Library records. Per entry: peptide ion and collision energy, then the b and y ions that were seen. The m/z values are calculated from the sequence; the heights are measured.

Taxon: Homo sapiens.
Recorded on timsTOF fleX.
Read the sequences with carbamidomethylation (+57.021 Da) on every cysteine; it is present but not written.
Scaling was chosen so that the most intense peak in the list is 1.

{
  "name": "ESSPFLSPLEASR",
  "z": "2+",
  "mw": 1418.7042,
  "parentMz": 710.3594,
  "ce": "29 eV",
  "peak_list": [[1116.605,0.841,"y10"],[1087.531,0.591,"b10"],[1019.552,0.591,"y9"],[872.484,0.511,"y8"],[759.400,0.114,"y7"],[748.351,0.795,"b7"],[672.367,0.977,"y6"],[661.319,0.886,"b6"],[548.235,0.580,"b5"],[333.188,0.318,"y3"],[304.114,1.000,"b3"]]
}

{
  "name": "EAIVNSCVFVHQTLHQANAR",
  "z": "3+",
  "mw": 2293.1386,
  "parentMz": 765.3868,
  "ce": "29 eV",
  "peak_list": [[1175.603,0.249,"y10"],[1119.550,0.271,"b10"],[1083.055,0.450,"y19^2+"],[1060.521,0.253,"b19^2+"],[1047.537,0.201,"y18^2+"],[1038.544,0.310,"y9"],[990.995,0.323,"y17^2+"],[941.460,0.816,"y16^2+"],[910.485,0.236,"y8"],[884.439,0.581,"y15^2+"],[873.413,0.179,"b8"],[840.923,0.301,"y14^2+"],[809.438,0.402,"y7"],[799.903,0.223,"b14^2+"],[774.345,0.301,"b7"],[760.908,0.266,"y13^2+"],[743.361,0.306,"b13^2+"],[711.373,0.506,"y12^2+"],[696.354,0.192,"y6"],[614.314,0.262,"b6"],[588.305,1.000,"y10^2+"],[559.295,0.332,"y5"],[413.239,0.205,"b4"],[314.171,0.109,"b3"]]
}

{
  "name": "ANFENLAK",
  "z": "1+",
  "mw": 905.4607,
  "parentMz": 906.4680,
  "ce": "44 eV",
  "peak_list": [[835.431,0.416,"y7"],[760.362,0.682,"b7"],[721.388,0.664,"y6"],[689.325,0.584,"b6"],[576.241,0.593,"b5"],[462.198,0.089,"b4"],[445.277,0.389,"y4"],[333.156,0.398,"b3"],[331.234,1.000,"y3"]]
}

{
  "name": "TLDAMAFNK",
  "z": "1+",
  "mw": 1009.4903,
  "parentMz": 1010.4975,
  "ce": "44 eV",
  "peak_list": [[796.366,0.380,"y7"],[750.349,0.891,"b7"],[681.339,0.946,"y6"],[610.302,0.902,"y5"],[479.261,0.707,"y4"],[408.224,0.380,"y3"],[401.203,1.000,"b4"]]
}

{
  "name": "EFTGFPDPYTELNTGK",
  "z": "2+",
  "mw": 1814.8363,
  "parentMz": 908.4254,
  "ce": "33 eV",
  "peak_list": [[1438.685,0.194,"y13"],[1397.626,0.281,"b12"],[1234.595,1.000,"y11"],[1155.499,0.158,"b10"],[1137.542,0.540,"y10"],[1054.452,0.532,"b9"],[1022.515,0.698,"y9"],[794.336,0.792,"b7"],[762.399,0.381,"y7"],[679.309,0.166,"b6"],[661.352,0.410,"y6"],[582.256,0.942,"b5"],[532.309,0.302,"y5"],[435.187,0.540,"b4"],[419.225,0.734,"y4"],[378.166,0.489,"b3"],[305.182,0.496,"y3"]]
}

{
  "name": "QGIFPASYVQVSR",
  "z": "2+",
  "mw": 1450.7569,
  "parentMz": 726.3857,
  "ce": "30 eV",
  "peak_list": [[1266.684,0.565,"y11"],[1153.600,0.443,"y10"],[1091.552,0.504,"b10"],[1006.532,0.991,"y9"],[963.493,0.078,"b9"],[909.479,0.200,"y8"],[864.425,0.322,"b8"],[838.442,0.705,"y7"],[751.410,0.496,"y6"],[701.362,0.374,"b7"],[614.330,1.000,"b6"],[446.240,0.809,"b4"],[299.171,0.487,"b3"]]
}

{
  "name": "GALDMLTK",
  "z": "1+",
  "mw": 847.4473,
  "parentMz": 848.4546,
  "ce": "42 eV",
  "peak_list": [[720.396,0.788,"y6"],[702.349,0.513,"b7"],[607.312,0.262,"y5"],[601.301,0.125,"b6"],[492.285,0.525,"y4"],[488.217,0.737,"b5"],[361.245,0.725,"y3"],[357.177,0.413,"b4"],[248.160,1.000,"y2"]]
}

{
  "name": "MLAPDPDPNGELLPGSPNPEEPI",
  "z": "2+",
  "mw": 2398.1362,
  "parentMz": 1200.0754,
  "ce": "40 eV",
  "peak_list": [[1517.730,0.619,"b15"],[1363.656,0.969,"b13"],[1149.579,0.608,"y11"],[1137.488,0.691,"b11"],[1036.495,1.000,"y10"],[951.424,0.309,"b9"],[882.420,0.093,"y8"],[795.388,0.557,"y7"],[698.336,0.289,"y6"],[584.293,0.701,"y5"],[528.249,0.897,"b5"],[358.197,0.536,"y3"],[229.155,0.093,"y2"]]
}

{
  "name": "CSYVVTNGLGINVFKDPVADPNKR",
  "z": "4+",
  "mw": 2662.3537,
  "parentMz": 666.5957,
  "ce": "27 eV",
  "peak_list": [[1286.685,0.427,"y11"],[1077.587,0.551,"y20^2+"],[1051.488,0.449,"b10"],[1028.053,0.602,"y19^2+"],[977.529,0.493,"y18^2+"],[920.507,0.609,"y17^2+"],[896.495,0.500,"y8"],[891.997,0.602,"y16^2+"],[881.382,0.609,"b8"],[835.455,0.464,"y15^2+"],[806.944,0.594,"y14^2+"],[750.402,0.457,"y13^2+"],[710.318,0.398,"b6"],[700.374,0.348,"y6"],[693.380,0.391,"y12^2+"],[643.846,0.580,"y11^2+"],[629.337,0.594,"y5"],[609.270,0.427,"b5"],[570.312,0.877,"y10^2+"],[514.310,0.449,"y4"],[510.202,1.000,"b4"],[506.265,0.558,"y9^2+"],[448.751,0.732,"y8^2+"],[411.133,0.826,"b3"],[400.225,0.623,"y7^2+"]]
}